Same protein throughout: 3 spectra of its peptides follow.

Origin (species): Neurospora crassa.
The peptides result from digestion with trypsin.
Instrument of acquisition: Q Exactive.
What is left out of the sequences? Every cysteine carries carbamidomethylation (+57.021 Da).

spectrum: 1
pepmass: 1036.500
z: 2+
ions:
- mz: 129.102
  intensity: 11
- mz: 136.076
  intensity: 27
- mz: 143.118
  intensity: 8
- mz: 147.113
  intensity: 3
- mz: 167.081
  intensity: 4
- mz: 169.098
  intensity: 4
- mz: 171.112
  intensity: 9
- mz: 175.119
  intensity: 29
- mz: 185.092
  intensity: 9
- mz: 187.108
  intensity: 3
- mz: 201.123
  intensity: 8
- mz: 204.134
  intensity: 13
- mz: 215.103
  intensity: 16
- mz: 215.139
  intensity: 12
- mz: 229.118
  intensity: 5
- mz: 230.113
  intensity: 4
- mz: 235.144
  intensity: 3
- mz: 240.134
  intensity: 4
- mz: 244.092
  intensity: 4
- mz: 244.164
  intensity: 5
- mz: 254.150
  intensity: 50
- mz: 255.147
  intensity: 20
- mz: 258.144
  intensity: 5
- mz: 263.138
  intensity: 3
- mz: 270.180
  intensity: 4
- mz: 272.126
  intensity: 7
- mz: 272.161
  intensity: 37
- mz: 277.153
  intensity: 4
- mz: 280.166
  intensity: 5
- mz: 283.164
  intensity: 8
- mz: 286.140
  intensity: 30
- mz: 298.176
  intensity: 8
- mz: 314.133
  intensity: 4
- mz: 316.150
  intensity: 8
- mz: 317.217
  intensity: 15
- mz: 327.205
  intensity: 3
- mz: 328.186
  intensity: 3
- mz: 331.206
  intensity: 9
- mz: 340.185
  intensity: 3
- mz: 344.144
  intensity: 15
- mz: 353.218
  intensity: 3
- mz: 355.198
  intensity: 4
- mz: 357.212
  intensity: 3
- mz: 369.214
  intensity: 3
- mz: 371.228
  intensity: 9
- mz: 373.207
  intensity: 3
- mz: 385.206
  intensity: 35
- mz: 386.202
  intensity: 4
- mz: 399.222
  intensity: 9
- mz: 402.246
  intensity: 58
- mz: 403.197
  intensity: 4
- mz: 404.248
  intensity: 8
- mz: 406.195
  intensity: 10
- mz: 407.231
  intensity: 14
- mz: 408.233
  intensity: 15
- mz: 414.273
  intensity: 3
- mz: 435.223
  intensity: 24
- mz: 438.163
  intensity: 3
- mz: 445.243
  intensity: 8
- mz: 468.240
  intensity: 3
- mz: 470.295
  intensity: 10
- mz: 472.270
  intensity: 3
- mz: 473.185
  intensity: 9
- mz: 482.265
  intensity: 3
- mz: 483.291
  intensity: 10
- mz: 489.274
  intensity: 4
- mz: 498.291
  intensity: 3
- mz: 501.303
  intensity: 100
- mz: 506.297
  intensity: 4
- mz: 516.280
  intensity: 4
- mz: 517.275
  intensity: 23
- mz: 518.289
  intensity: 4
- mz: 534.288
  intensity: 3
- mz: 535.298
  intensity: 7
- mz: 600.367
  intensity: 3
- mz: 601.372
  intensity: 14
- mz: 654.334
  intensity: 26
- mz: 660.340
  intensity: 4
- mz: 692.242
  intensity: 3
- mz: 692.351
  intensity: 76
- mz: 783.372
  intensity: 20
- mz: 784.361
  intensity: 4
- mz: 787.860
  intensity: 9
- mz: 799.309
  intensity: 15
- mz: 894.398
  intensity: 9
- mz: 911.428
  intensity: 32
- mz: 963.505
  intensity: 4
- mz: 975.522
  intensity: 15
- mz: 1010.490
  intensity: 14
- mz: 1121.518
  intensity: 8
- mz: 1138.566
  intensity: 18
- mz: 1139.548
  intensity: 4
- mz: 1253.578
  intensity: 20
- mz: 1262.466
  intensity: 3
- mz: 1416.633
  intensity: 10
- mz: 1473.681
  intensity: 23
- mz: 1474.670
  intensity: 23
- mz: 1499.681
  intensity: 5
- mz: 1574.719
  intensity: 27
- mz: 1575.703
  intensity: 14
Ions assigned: y1 (175.12); y3 (331.21); y4 (402.25); y5 (517.28); y6 (654.33); y7 (783.37); y8 (911.43); y9 (1010.49); y10 (1138.57); y11 (1253.58); y12 (1416.63); y13 (1473.68); y14 (1574.72); y14++ (787.86); b2 (215.10); b3 (328.19); b4 (385.21); b5 (498.29); y8-NH3 (894.40); y10-NH3 (1121.52); a2 (187.11); a4 (357.21); a5 (470.30); int(DAG) (244.09); int(GIT-H2O) (254.15); int(GIT) (272.16); int(DLG) (286.14); int(DLGI) (399.22); int(ITGY) (435.22); Y immonium (136.08)
Candidates: {"VDLGITGYDQVQEHDAGVR": "99%"}

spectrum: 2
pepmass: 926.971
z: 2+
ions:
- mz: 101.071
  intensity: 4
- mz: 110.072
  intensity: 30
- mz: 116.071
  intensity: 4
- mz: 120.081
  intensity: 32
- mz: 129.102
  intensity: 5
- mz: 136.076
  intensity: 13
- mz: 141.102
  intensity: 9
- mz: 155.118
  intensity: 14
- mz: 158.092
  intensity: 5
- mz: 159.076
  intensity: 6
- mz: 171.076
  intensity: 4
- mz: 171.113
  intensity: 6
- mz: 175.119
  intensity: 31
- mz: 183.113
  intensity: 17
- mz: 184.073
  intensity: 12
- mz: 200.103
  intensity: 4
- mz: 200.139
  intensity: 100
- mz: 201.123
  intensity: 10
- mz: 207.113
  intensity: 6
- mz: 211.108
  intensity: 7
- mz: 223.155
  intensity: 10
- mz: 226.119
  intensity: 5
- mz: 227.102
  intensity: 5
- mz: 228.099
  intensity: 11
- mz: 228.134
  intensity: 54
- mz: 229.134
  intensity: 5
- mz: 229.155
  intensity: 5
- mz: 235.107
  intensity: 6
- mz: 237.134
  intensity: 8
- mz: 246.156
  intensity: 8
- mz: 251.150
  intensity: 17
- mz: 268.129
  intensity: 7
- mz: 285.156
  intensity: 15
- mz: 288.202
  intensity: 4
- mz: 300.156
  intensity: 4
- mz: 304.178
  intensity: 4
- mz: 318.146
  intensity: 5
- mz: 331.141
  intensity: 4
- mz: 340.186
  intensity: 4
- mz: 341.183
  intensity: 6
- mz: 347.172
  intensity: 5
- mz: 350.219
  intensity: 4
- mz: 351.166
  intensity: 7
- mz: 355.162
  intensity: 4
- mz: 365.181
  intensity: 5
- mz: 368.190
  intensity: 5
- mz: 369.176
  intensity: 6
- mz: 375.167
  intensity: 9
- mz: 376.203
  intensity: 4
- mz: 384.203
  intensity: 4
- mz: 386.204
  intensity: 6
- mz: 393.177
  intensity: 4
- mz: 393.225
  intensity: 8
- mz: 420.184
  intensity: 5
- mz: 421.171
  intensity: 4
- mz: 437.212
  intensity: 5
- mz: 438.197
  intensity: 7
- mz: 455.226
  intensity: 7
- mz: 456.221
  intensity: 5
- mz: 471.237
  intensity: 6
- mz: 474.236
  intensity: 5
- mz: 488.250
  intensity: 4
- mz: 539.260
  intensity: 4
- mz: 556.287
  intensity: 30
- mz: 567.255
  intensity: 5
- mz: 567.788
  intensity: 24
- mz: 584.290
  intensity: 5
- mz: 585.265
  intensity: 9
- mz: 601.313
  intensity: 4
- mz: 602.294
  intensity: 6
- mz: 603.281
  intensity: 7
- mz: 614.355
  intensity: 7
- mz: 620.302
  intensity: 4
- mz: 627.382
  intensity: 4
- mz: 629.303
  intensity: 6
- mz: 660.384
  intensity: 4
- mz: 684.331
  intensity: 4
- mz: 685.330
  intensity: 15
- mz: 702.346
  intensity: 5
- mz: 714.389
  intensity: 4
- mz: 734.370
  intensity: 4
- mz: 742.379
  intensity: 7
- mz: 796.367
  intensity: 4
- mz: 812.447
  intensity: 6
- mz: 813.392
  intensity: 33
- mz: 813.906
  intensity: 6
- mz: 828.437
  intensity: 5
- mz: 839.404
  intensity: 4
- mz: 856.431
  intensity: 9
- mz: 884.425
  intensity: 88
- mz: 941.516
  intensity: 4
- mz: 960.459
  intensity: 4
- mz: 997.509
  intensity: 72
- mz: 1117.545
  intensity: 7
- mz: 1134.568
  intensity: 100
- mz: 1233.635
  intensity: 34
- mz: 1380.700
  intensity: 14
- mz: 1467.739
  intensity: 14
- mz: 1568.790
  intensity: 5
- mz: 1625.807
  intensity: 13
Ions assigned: y1 (175.12); y2 (246.16); y3 (393.23); y4 (556.29); y5 (685.33); y6 (813.39); y7 (884.43); y8 (997.51); y9 (1134.57); y9++ (567.79); y10 (1233.64); y11 (1380.70); y12 (1467.74); y12++ (734.37); y13 (1568.79); y14 (1625.81); b2 (228.13); b3 (285.16); b4 (386.20); b6 (620.30); b8 (856.43); y1-NH3 (158.09); y4-NH3 (539.26); y6-NH3 (796.37); y9-NH3 (1117.55); b2-NH3 (211.11); b3-NH3 (268.13); b4-H2O (368.19); b4-NH3 (369.18); b5-H2O (455.23); b6-H2O (602.29); b6-NH3 (603.28); b7-NH3 (702.35); b8-NH3 (839.40); a2 (200.14); a8 (828.44); int(GT) (159.08); int(IG) (171.11); int(AQ) (200.10); int(SF-CO) (207.11); int(HL-CO) (223.16); int(SF) (235.11); int(VH) (237.13); int(HL) (251.15); int(VHL) (350.22); int(FVH) (384.20); int(GTSF) (393.18); int(QEY) (421.17); int(SFVH) (471.24); Q immonium (101.07); H immonium (110.07); F immonium (120.08); Y immonium (136.08)
Candidates: {"NIGTSFVHLAQEYFAR": "99%"}

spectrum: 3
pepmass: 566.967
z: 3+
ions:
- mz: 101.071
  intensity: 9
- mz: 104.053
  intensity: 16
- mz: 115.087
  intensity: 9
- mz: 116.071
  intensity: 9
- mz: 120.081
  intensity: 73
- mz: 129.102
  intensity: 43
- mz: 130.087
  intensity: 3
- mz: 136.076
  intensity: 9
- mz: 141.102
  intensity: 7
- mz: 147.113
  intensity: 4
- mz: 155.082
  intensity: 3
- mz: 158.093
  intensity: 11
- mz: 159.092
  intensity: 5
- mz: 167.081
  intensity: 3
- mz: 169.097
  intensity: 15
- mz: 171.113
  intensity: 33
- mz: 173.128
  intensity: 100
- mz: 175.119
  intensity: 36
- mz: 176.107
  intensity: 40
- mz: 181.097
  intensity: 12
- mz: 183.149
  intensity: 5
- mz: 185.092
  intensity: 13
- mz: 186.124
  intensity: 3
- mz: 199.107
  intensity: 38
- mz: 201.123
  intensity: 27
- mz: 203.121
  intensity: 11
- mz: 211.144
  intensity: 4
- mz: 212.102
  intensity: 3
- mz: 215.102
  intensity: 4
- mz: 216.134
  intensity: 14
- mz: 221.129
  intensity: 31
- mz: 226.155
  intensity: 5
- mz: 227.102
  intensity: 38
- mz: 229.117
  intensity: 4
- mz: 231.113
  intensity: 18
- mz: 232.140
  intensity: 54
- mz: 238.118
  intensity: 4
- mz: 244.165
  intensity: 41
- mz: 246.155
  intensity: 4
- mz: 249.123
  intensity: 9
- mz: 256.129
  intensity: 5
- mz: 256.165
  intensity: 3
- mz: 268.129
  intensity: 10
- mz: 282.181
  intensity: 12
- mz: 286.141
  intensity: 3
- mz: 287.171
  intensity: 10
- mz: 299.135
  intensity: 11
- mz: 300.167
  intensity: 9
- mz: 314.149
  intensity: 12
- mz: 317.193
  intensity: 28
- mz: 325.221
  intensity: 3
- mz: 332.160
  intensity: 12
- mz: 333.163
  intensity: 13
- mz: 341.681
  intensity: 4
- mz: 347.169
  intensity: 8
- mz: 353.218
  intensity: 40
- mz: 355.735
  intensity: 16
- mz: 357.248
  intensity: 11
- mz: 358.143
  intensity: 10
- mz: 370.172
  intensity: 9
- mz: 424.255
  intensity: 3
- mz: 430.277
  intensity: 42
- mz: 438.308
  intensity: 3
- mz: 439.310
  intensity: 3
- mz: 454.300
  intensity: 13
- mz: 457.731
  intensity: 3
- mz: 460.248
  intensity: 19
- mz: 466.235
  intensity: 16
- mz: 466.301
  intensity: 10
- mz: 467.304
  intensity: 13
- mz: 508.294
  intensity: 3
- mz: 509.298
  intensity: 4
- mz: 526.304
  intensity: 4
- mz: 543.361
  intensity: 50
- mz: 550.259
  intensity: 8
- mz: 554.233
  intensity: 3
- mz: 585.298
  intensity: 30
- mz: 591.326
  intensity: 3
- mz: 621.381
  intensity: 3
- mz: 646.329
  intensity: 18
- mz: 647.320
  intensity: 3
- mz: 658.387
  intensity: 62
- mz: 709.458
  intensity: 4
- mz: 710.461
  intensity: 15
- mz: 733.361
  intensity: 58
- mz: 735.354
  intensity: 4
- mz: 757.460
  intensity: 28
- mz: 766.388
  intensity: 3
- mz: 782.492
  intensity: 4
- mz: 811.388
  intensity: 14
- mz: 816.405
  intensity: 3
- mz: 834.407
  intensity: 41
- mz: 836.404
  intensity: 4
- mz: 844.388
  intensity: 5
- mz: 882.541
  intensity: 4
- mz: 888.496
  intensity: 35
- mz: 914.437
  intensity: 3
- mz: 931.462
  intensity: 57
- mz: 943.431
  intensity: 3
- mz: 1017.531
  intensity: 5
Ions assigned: y1 (175.12); y2 (246.16); y3 (317.19); y4 (430.28); y5 (543.36); y6 (658.39); y7 (757.46); y8 (888.50); y9 (1017.53); b2 (216.13); b3 (287.17); b6 (585.30); b7++ (341.68); b8 (811.39); y1-NH3 (158.09); y3-NH3 (300.17); b2-NH3 (199.11); b7-NH3++ (333.16); int(APS-H2O) (238.12); int(APS) (256.13); int(IAA) (256.17); int(PSN) (299.14); int(PEM) (358.14); int(APSN) (370.17); M immonium (104.05)
Candidates: {"SKAPSNPEMVDLIAAR": "99%"}

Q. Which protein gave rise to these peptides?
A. ATP phosphoribosyltransferase (his-2, Q7SDF1).

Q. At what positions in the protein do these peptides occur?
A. VDLGITGYDQVQEHDAGVR (71-89), NIGTSFVHLAQEYFAR (147-162), SKAPSNPEMVDLIAAR (237-252).

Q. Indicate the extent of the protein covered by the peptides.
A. 51 out of 337 residues (15%).